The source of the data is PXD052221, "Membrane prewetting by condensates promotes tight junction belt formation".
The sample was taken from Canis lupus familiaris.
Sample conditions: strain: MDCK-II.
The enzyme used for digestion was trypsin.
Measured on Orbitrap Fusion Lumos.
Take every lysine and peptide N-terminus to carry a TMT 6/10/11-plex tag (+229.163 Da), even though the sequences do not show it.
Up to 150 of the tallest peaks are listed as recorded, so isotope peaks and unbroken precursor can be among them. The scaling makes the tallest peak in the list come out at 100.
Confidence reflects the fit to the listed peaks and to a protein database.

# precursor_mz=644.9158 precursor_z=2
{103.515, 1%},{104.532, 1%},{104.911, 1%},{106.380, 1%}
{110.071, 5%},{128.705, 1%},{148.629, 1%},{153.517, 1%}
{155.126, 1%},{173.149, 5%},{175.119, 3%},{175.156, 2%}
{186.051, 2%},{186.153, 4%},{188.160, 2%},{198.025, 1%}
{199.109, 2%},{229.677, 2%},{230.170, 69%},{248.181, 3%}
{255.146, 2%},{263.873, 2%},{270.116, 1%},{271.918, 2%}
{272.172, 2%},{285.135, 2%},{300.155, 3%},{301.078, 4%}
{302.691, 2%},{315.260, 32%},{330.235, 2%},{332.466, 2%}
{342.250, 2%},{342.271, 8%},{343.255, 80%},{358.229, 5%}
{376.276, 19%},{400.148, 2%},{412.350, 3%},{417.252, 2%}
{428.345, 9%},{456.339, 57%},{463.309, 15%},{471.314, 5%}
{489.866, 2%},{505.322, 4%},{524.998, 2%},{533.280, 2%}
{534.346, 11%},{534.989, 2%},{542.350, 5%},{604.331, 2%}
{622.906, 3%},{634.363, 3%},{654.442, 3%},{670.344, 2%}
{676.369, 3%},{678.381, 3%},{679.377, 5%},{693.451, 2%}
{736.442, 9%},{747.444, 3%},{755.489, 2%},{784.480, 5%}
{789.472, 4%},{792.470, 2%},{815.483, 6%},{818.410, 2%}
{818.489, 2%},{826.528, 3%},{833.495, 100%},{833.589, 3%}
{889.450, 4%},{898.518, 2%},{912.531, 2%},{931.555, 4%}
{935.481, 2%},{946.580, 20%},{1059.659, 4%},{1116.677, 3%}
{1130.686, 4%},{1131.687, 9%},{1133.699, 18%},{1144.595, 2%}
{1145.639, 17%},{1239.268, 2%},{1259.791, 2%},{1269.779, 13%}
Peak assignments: [(376.276, "y(1) +K"), (463.309, "y(2) +S"), (534.346, "y(3) +A"), (736.442, "y(5) +TT"), (833.495, "y(6) +P"), (417.252, "y(6)²⁺"), (946.580, "y(7) +I"), (343.255, "b(1) +I"), (456.339, "b(2) +I"), (654.442, "b(4) +PT"), (755.489, "b(5) +T"), (826.528, "b(6) +A"), (815.483, "y(6)-H2O"), (315.260, "a(1)"), (428.345, "a(2)"), (199.109, "internal-PT"), (300.155, "internal-PTT"), (230.170, "tag ion")]
Possible identities: {"IIPTTASK": "near certain"}
PTMs: only the fixed ones
Monoisotopic mass: 1287.8168 Da
Matched intensity: 66%
Bond coverage: 7 of 7
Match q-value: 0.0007
Protein: VAMP associated protein B and C (VAPB, A0A8P0TTU3)
Protein positions: 156-163
Observed mass: 1287.817 Da
Order taken from the database: none